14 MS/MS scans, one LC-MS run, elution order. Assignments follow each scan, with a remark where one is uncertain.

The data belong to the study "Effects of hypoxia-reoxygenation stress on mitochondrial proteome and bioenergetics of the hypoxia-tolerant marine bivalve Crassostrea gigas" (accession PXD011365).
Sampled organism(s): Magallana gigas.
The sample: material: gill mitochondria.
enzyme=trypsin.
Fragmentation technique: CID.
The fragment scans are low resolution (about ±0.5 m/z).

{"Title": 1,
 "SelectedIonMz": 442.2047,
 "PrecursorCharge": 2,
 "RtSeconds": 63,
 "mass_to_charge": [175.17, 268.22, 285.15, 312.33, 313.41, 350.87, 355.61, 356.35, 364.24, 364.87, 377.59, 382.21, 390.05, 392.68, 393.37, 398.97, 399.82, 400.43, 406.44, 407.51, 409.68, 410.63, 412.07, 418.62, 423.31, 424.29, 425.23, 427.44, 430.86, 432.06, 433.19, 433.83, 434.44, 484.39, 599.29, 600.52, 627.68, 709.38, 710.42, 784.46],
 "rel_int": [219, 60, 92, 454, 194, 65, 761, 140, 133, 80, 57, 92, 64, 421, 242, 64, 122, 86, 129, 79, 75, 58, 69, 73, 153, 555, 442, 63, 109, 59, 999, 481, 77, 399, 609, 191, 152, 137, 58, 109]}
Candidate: VGQDGHDR (confidence 99%)
Calculated mass: 882.3944 Da
Cleavages seen: 6 of 7
Annotated peaks: 175.17 [y1 +R], 427.44 [y3 +HD], 484.39 [y4 +G], 599.29 [y5 +D], 364.24 [y6++ +Q], 784.46 [y7 +G], 392.68 [y7++], 285.15 [b3 +VGQ], 400.43 [b4 +D], 709.38 [b7 +GHD], 268.22 [b3-NH3], 382.21 [b4-H2O], 433.19 [precursor-H2O++]

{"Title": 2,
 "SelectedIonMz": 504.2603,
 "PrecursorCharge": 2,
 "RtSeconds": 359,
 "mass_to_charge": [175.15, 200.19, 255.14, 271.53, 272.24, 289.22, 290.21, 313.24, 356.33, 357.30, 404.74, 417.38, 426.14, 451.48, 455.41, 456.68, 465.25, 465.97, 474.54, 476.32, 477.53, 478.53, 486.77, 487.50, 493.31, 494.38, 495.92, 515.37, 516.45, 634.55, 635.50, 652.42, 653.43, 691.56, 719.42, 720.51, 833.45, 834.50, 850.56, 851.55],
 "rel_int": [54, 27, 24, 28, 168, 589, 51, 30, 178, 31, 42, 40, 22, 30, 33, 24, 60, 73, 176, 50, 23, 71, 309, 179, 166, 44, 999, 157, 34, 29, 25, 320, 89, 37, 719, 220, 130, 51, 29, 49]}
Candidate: AQRHPENR (confidence 98%)
Calculated mass: 1006.5057 Da
Cleavages seen: 5 of 7
Annotated peaks: 175.15 [y1 +R], 289.22 [y2 +N], 515.37 [y4 +PE], 652.42 [y5 +H], 404.74 [y6++ +R], 200.19 [b2 +AQ], 356.33 [b3 +R], 493.31 [b4 +H], 719.42 [b6 +PE], 833.45 [b7 +N], 272.24 [y2-NH3], 476.32 [b4-NH3], 357.30 [b3 iso1], 494.38 [b4 iso1], 516.45 [y4 iso1], 653.43 [y5 iso1], 720.51 [b6 iso1], 834.50 [b7 iso1]

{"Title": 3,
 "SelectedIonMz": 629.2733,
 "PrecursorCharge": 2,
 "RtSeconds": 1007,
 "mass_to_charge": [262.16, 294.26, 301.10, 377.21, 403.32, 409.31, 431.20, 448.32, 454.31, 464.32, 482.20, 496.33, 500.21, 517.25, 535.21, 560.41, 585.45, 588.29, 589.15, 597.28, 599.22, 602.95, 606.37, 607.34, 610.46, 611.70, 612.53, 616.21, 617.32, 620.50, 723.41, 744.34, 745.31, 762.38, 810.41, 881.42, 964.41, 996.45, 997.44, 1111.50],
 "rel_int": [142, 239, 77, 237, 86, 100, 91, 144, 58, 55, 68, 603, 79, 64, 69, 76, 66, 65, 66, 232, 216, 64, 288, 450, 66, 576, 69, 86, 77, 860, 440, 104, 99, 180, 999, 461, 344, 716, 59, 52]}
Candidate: FNDASVQSDM[Oxidation]K (confidence 99%)
Calculated mass: 1256.5343 Da
Cleavages seen: 8 of 10
Annotated peaks: 294.26 [y2 +M[Oxidation]K], 409.31 [y3 +D], 496.33 [y4 +S], 723.41 [y6 +VQ], 810.41 [y7 +S], 881.42 [y8 +A], 996.45 [y9 +D], 262.16 [b2 +FN], 377.21 [b3 +D], 448.32 [b4 +A], 535.21 [b5 +S], 762.38 [b7 +VQ], 964.41 [b9 +SD], 1111.50 [b10 +M[Oxidation]], 607.34 [y5-NH3], 431.20 [b4-NH3], 517.25 [b5-H2O], 616.21 [b6-H2O], 744.34 [b7-H2O], 606.37 [a6 or y5-H2O], 620.50 [precursor-H2O++], 997.44 [y9 iso1]

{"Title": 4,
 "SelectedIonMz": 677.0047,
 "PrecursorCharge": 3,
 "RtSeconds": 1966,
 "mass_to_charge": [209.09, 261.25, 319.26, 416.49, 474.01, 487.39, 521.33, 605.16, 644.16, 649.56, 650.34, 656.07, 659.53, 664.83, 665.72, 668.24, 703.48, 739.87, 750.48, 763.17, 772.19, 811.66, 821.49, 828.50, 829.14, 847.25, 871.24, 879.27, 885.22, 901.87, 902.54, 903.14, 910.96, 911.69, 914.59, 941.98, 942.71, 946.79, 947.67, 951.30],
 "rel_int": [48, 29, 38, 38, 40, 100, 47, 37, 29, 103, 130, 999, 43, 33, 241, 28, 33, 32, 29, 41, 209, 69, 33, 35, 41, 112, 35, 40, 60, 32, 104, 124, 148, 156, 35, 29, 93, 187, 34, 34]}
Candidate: HAQALQTAM[Oxidation]DDKTDILNK (confidence 99%)
Calculated mass: 2027.9946 Da
Cleavages seen: 14 of 17
Annotated peaks: 487.39 [y4], 703.48 [y6 +TD], 416.49 [y7++ +K], 474.01 [y8++ +D], 605.16 [y10++ +M[Oxidation]D], 811.66 [y14++], 847.25 [y15++ +A], 910.96 [y16++ +Q], 209.09 [b2 +HA], 521.33 [b5 +QAL], 649.56 [b6 +Q], 750.48 [b7 +T], 821.49 [b8 +A], 772.19 [b14++], 828.50 [b15++ +I], 885.22 [b16++ +L], 941.98 [b17++ +N], 319.26 [b3-H2O], 946.79 [y17++ or y8]

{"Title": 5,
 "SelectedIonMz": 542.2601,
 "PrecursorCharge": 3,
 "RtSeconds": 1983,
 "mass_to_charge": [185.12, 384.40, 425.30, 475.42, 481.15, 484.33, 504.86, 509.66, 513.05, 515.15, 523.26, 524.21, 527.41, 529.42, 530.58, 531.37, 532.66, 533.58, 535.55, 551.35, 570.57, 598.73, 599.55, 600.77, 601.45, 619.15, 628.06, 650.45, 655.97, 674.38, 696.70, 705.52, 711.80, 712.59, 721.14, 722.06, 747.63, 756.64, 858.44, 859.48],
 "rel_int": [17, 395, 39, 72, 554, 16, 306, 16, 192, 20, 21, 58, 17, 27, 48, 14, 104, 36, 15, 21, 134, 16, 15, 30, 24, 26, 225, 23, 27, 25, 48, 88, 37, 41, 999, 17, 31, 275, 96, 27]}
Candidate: IAWDDKEARDSYR (confidence 99%)
Calculated mass: 1623.7641 Da
Cleavages seen: 7 of 12
Protein: Propionyl-CoA carboxylase alpha chain, mitochondrial (CGI_10004931, K1PAY7)
Location: 177-189
Taxon: Magallana gigas
Annotated peaks: 425.30 [y3 +SYR], 384.40 [y6++ +ARD], 513.05 [y8++ +KE], 570.57 [y9++ +D], 628.06 [y10++ +D], 721.14 [y11++ +W], 481.15 [y11+++], 756.64 [y12++ +A], 504.86 [y12+++], 601.45 [b5], 858.44 [b7 +KE], 600.77 [b10++ +ARD], 523.26 [y4-NH3], 859.48 [b7 iso1]

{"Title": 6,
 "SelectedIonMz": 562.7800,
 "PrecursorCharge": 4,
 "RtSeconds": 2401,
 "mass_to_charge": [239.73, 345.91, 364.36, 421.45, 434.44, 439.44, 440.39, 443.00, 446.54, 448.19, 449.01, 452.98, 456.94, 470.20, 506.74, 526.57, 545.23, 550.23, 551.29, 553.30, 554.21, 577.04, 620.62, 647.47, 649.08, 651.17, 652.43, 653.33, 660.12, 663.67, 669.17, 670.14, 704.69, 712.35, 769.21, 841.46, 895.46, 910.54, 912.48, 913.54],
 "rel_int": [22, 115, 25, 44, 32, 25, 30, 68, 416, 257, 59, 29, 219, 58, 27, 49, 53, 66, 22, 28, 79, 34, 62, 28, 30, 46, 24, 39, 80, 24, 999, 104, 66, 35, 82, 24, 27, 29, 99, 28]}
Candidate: NQKVIEEAPSTFVDPDM[Oxidation]RR (confidence 99%)
Calculated mass: 2247.0954 Da
Cleavages seen: 5 of 18
Annotated peaks: 345.91 [y5++], 669.17 [y11++], 446.54 [y11+++], 769.21 [y13++ +EA], 470.20 [b4], 712.35 [b6 +IE], 841.46 [b7 +E], 912.48 [b8 +A], 456.94 [b8++], 895.46 [b8-NH3], 660.12 [y11-H2O++ or y11-NH3++], 913.54 [b8 iso1]

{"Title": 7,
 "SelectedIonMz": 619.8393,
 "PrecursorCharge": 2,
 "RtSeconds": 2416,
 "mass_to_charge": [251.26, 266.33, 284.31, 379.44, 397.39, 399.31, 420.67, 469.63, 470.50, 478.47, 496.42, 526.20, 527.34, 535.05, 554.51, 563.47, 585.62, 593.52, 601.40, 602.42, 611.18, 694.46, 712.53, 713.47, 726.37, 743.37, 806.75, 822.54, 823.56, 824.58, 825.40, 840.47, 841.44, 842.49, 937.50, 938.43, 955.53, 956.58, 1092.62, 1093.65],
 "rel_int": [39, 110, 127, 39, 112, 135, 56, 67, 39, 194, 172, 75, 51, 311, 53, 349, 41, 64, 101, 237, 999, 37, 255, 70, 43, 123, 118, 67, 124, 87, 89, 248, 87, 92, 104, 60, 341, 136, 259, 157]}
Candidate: LGLDQTDVIHK (confidence 99%)
Calculated mass: 1237.6667 Da
Cleavages seen: 8 of 10
Annotated peaks: 397.39 [y3 +IHK], 496.42 [y4 +V], 712.53 [y6 +TD], 840.47 [y7 +Q], 420.67 [y7++], 955.53 [y8 +D], 535.05 [y9++ +L], 563.47 [y10++ +G], 399.31 [b4], 527.34 [b5 +Q], 743.37 [b7 +TD], 842.49 [b8 +V], 1092.62 [b10 +IH], 379.44 [y3-H2O], 593.52 [y5-H2O], 694.46 [y6-H2O], 822.54 [y7-H2O], 823.56 [y7-NH3], 554.51 [y10-H2O++], 266.33 [b3-H2O], 726.37 [b7-NH3], 825.40 [b8-NH3], 284.31 [y2 or b3], 478.47 [y8++ or y4-H2O], 937.50 [y8-H2O or b9-H2O], 611.18 [precursor-H2O++], 713.47 [y6 iso1], 841.44 [y7 iso1], 956.58 [y8 iso1], 1093.65 [b10 iso1]

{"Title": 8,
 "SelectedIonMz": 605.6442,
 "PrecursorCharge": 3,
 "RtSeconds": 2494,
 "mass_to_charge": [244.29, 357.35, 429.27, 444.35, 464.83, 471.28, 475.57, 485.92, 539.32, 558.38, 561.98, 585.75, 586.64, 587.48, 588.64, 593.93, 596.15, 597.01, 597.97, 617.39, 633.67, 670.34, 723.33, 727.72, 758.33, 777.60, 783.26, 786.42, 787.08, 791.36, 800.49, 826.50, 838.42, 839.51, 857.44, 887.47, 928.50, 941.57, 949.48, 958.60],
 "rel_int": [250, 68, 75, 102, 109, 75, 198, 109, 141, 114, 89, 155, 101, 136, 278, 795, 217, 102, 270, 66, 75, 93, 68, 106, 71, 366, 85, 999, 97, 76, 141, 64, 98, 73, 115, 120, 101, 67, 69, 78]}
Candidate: SQTVVQDVASNQSNLPK (confidence 99%)
Calculated mass: 1813.9170 Da
Cleavages seen: 7 of 16
Annotated peaks: 244.29 [y2 +PK], 357.35 [y3 +L], 558.38 [y5 +SN], 800.49 [y7 +NQ], 887.47 [y8 +S], 444.35 [y8++], 958.60 [y9 +A], 758.33 [b7], 857.44 [b8 +V], 429.27 [b8++], 928.50 [b9 +A], 464.83 [b9++], 786.42 [b15++], 941.57 [y9-NH3], 791.36 [y15-H2O++], 777.60 [b15-H2O++]

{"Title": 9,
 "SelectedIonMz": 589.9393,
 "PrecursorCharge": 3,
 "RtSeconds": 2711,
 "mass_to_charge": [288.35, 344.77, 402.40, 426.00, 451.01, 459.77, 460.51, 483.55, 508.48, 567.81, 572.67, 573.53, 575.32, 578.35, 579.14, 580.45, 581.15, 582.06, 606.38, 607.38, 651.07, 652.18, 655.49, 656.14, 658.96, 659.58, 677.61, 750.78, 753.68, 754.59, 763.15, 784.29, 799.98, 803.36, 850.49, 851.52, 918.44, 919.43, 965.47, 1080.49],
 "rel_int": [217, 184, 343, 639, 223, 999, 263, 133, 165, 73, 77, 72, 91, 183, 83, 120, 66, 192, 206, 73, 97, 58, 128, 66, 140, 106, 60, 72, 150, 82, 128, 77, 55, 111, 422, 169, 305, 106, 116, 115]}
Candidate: HGHNELDDPFFTNPK (confidence 99%)
Calculated mass: 1766.8012 Da
Cleavages seen: 8 of 14
Annotated peaks: 606.38 [y5], 850.49 [y7 +PF], 426.00 [y7++], 965.47 [y8 +D], 483.55 [y8++], 1080.49 [y9 +D], 575.32 [b5], 288.35 [b5++], 344.77 [b6++ +L], 803.36 [b7 +D], 402.40 [b7++], 918.44 [b8 +D], 459.77 [b8++], 508.48 [b9++ +P], 582.06 [b10++ +F], 655.49 [b11++ +F], 763.15 [b13++ +TN], 607.38 [y5 iso1], 851.52 [y7 iso1], 919.43 [b8 iso1]

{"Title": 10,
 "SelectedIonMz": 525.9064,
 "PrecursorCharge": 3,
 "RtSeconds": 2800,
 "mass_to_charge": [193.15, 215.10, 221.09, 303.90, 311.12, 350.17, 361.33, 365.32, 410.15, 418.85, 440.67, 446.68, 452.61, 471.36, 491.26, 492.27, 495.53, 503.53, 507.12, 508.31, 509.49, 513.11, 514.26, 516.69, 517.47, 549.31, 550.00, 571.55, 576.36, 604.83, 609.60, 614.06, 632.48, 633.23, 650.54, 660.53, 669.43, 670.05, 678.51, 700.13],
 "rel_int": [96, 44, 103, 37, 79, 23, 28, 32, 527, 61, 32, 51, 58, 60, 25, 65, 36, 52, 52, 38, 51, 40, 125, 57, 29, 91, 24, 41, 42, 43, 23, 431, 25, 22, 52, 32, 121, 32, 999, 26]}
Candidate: GYEENFDDGKVFR (confidence 99%)
Calculated mass: 1574.7001 Da
Cleavages seen: 5 of 12
Annotated peaks: 418.85 [y7++], 492.27 [y8++ +F], 614.06 [y10++ +EN], 678.51 [y11++ +E], 221.09 [b2 +GY], 350.17 [b3 +E], 514.26 [b9++], 669.43 [y11-H2O++], 193.15 [a2], 549.31 [y4 or y9++]

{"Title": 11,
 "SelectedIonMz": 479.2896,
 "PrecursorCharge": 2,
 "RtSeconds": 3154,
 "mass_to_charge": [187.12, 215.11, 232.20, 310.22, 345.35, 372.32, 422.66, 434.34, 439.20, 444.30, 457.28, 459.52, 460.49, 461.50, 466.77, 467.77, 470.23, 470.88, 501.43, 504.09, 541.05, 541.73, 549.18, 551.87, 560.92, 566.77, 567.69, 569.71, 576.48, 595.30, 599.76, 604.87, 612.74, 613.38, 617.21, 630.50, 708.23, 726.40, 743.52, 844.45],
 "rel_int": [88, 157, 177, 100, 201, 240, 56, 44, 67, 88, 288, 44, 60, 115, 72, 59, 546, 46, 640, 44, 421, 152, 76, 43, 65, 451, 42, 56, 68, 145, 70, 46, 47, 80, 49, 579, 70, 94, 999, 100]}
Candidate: LTIEGVIGR (confidence 99%)
Calculated mass: 956.5655 Da
Cleavages seen: 7 of 8
Annotated peaks: 232.20 [y2 +GR], 345.35 [y3 +I], 444.30 [y4 +V], 501.43 [y5 +G], 630.50 [y6 +E], 743.52 [y7 +I], 372.32 [y7++], 844.45 [y8 +T], 215.11 [b2 +LT], 457.28 [b4 +IE], 726.40 [b7 +GVI], 310.22 [b3-H2O], 439.20 [b4-H2O], 595.30 [b6-H2O], 187.12 [a2], 470.23 [precursor-H2O++]

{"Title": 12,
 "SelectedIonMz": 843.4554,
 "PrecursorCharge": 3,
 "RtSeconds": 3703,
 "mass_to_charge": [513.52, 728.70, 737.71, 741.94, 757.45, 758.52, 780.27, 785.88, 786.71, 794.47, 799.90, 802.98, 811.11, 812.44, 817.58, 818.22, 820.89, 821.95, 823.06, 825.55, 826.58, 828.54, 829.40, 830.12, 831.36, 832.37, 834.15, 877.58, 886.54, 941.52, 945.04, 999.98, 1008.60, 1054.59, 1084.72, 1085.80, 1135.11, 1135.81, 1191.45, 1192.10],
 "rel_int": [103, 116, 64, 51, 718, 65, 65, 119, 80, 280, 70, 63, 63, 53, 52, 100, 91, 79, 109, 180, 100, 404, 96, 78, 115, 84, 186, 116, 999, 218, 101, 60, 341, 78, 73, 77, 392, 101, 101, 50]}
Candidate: LMPVKQEVDM[Oxidation]SSLILAPM[Oxidation]PGVLK (confidence 75%) or LM[Oxidation]PVKQEVDMSSLILAPM[Oxidation]PGVLK (confidence 15%)
Annotated peaks (top candidate): 513.52 [y5], 757.45 [y7 +PM[Oxidation]], 828.54 [y8 +A], 941.52 [y9 +L], 1054.59 [y10 +I], 794.47 [b14++], 886.54 [b16++ +LA], 1008.60 [b18++ +PM[Oxidation]], 1135.11 [b21++ +PGV], 877.58 [b16-H2O++], 758.52 [y7 iso1], 829.40 [y8 iso1]

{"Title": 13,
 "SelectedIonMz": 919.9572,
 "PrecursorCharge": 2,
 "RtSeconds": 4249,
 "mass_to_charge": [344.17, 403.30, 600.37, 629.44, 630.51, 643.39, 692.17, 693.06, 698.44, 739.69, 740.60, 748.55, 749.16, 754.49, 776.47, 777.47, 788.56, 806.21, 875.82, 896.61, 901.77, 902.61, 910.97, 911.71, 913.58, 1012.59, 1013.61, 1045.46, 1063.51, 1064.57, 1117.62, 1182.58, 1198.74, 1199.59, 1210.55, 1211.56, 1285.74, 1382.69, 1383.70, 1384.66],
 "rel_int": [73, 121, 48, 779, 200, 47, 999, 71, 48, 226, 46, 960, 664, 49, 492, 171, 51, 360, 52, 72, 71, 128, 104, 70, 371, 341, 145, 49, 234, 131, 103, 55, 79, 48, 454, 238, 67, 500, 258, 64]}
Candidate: VEDLPSWVHFPEVER (confidence 99%)
Calculated mass: 1837.8999 Da
Cleavages seen: 10 of 14
Annotated peaks: 403.30 [y3 +VER], 629.44 [y5 +PE], 776.47 [y6 +F], 913.58 [y7 +H], 1012.59 [y8 +V], 1198.74 [y9 +W], 1285.74 [y10 +S], 643.39 [y10++], 1382.69 [y11 +P], 692.17 [y11++], 748.55 [y12++ +L], 806.21 [y13++ +D], 344.17 [b3 +VED], 1063.51 [b9], 1210.55 [b10 +F], 896.61 [y7-NH3], 739.69 [y12-H2O++], 1045.46 [b9-H2O], 1182.58 [a10], 910.97 [precursor-H2O++], 630.51 [y5 iso1], 777.47 [y6 iso1], 1013.61 [y8 iso1], 1064.57 [b9 iso1], 1199.59 [y9 iso1], 1211.56 [b10 iso1], 1383.70 [y11 iso1]

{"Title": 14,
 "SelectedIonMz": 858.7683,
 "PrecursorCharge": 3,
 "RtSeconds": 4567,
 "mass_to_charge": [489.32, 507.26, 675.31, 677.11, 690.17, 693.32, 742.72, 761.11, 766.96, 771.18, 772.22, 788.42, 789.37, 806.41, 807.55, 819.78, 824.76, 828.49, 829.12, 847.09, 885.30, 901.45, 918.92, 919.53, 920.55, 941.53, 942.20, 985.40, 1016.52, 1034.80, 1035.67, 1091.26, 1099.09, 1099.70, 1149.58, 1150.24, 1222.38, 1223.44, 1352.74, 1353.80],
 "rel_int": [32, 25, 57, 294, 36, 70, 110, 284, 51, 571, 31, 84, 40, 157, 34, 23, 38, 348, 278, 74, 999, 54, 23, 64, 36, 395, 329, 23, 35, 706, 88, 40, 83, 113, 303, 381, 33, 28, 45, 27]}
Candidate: YLTEWIIDGMPSIDLSSHDILR (confidence 90%)
Calculated mass: 2573.2836 Da
Cleavages seen: 9 of 21
Annotated peaks: 1352.74 [y12], 677.11 [y12++], 742.72 [y13++ +M], 771.18 [y14++ +G], 828.49 [y15++ +D], 885.30 [y16++ +I], 941.53 [y17++ +I], 1034.80 [y18++ +W], 1099.09 [y19++ +E], 1149.58 [y20++ +T], 507.26 [b4], 693.32 [b5 +W], 806.41 [b6 +I], 919.53 [b7 +I], 675.31 [b5-H2O], 788.42 [b6-H2O], 901.45 [b7-H2O], 1016.52 [b8-H2O], 789.37 [b6-H2O iso1], 807.55 [b6 iso1], 920.55 [b7 iso1], 1353.80 [y12 iso1]